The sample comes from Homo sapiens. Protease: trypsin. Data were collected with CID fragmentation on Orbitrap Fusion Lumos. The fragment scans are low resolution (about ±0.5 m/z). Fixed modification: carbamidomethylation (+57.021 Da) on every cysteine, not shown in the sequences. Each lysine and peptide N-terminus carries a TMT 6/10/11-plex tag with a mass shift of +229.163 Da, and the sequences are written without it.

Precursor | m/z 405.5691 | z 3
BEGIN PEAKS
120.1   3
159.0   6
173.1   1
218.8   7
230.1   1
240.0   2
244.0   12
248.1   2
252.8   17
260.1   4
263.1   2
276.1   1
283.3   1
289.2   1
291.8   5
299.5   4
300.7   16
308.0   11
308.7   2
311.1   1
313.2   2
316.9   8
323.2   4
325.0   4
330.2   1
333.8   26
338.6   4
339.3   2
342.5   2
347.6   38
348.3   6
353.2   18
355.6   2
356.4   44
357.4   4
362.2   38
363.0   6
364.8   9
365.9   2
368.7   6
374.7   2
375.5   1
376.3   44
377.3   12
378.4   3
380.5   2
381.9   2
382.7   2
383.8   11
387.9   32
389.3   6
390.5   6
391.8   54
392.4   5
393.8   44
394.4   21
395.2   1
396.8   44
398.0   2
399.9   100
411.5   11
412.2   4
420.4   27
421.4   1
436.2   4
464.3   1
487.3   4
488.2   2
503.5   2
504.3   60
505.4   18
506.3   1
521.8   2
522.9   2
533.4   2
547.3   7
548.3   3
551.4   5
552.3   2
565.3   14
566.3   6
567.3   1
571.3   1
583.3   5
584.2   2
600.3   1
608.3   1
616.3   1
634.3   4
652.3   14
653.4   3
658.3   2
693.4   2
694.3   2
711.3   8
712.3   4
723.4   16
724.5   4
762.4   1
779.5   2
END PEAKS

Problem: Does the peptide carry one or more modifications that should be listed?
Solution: No reportable modification.

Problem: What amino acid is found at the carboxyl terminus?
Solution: K, lysine.

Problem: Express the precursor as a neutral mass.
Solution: 1213.685 Da; that is (m/z − 1.00728) times 3.

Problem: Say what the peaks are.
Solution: y1 +K at 376.3, y2 +Q at 504.3, y2^2 at 252.8, y5^2 +FGY at 436.2, b5 at 711.3, b5^2 at 356.4, b6^2 +Q at 420.4, parent-H2O^3 at 399.9, immonium F at 120.1, y1 M+1 at 377.3, y2 M+1 at 505.4, b5 M+1 at 712.3

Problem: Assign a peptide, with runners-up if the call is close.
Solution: GGFGYQK (prob. 0.99)